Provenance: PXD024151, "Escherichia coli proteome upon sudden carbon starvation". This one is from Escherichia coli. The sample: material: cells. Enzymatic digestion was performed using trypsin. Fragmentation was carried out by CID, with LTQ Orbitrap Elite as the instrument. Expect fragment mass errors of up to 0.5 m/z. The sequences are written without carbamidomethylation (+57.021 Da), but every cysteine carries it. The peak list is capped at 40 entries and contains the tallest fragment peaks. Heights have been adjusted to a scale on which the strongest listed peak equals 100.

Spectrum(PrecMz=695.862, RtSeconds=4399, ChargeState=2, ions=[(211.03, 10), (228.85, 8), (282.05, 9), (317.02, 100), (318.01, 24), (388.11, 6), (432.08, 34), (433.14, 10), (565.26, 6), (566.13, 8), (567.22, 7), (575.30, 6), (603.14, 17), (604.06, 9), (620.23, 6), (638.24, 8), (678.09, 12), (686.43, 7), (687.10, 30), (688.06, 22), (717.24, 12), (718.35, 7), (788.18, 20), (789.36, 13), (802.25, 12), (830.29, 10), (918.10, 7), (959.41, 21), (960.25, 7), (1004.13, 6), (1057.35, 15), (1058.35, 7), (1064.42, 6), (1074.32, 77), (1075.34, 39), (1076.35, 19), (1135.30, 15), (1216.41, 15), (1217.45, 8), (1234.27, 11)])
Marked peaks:
317.02	y3
432.08	y4
433.14	y4 isotope
575.30	a5
603.14	b5
604.06	b5 isotope
717.24	b6
718.35	b6 isotope
788.18	y7
789.36	y7 isotope
802.25	a7
830.29	b7
959.41	b8
960.25	b8 isotope
1057.35	b9-NH3
1058.35	b9-NH3 isotope
1064.42	y9
1074.32	b9
1075.34	b9 isotope
1135.30	y10
1216.41	b11
Putative peptide: RVAFENIEDAAR (very strong)
Calculated mass: 1389.7001 Da | Matched intensity: 68% | Protein match: Adenosine deaminase (add, Q8X661) | Protein's organism: Escherichia coli | Observed mass: 1389.709 Da | Stretches of unproven order: R1-V2, F4-E5